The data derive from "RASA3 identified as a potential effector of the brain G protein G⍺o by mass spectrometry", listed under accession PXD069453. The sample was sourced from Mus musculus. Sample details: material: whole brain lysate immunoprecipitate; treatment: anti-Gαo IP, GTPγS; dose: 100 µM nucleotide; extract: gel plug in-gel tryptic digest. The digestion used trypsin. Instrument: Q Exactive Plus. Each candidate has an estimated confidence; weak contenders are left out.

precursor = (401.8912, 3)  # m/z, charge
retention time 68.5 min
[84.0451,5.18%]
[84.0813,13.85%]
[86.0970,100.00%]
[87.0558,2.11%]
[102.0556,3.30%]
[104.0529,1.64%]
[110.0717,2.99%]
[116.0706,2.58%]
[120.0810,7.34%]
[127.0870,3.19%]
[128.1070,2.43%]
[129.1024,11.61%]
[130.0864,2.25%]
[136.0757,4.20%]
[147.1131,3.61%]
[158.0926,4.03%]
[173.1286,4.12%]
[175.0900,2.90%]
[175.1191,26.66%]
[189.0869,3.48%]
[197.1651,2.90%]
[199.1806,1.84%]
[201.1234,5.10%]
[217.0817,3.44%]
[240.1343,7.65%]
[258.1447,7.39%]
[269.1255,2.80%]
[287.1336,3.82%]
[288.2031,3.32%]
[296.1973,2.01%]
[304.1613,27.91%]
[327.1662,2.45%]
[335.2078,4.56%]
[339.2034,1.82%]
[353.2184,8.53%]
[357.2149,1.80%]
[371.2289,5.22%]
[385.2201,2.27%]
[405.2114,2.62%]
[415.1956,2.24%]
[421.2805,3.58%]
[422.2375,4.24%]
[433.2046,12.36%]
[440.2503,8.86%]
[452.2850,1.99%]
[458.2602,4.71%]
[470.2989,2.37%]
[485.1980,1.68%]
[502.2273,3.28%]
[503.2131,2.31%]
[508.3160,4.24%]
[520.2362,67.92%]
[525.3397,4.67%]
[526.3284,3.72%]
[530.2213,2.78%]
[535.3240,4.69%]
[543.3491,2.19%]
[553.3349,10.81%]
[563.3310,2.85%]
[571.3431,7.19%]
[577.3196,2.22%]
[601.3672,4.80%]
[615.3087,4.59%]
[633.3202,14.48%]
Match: EKLSILSEER (99%)
PTMs: none | Chemical formula: C51H90N14O19 | Theoretical neutral mass: 1202.6507 Da | Bond coverage: 8 of 9 | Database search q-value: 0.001 | Protein match: Spectrin alpha chain, non-erythrocytic 1 (Sptan1, P16546) | Location: 440-449 | Taxon: Mus musculus | Observed mass: 1202.652 Da
Assigned peaks:
immonium E-H2O 84.0451
immonium K-NH3 84.0813
immonium L/I 86.0970
a1 102.0556
y1-NH3 158.0926
internal LS-CO 173.1286
y1 175.1191
internal SE-CO 189.0869
internal LS 201.1234
internal SE 217.0817
b2-H2O 240.1343
b2 258.1447
y2-NH3 287.1336
y2 304.1613
b3-H2O 353.2184
b3 371.2289
y3-H2O 415.1956
y3 433.2046
b4-H2O 440.2503
b4 458.2602
y4-H2O 502.2273
y4-NH3 503.2131
y4 520.2362
a5 543.3491
b5-H2O 553.3349
b5 571.3431
y5-H2O 615.3087
y5 633.3202